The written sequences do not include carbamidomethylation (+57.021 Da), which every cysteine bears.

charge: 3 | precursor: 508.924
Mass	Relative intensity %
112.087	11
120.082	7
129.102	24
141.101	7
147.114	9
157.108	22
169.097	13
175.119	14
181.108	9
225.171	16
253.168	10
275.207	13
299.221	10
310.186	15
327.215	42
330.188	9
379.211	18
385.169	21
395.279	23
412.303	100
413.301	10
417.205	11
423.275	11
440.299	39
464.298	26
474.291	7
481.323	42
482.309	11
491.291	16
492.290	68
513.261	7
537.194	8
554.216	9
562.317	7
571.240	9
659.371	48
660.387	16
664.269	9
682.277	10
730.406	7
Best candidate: QMFM[+15.9949]QLAPATDKK
Probability: 75%
Next best: QM[+15.9949]FMQLAPATDKK (confidence 25%)
Taxon: Streptococcus pneumoniae
Fragment ions for the leading candidate:
  120.082 imm(F)
  129.102 y1-18
  147.114 y1
  275.207 y2
  330.188 y6^2
  491.291 y4
  537.194 b4-17
  554.216 b4
  562.317 y5
  659.371 y6
  664.269 b5-18
  682.277 b5
  730.406 y7

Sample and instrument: Organism: Streptococcus pneumoniae TIGR4. The study checks for ribosomal protein bL27 and its N-terminal processing in purified 70S ribosomes of Streptococcus pneumoniae. Ribosomes from wild-type TIGR4 are compared with those from a TIGR4 mutant lacking the Prp protease, one run each. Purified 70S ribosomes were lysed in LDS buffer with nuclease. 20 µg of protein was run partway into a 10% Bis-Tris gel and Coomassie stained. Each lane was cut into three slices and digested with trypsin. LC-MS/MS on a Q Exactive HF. Experimental condition: strain: TIGR4; material: purified 70S ribosome; extract: in-gel trypsin digest, three gel slices. Protease for the digest: trypsin. Instrument | Q Exactive HF.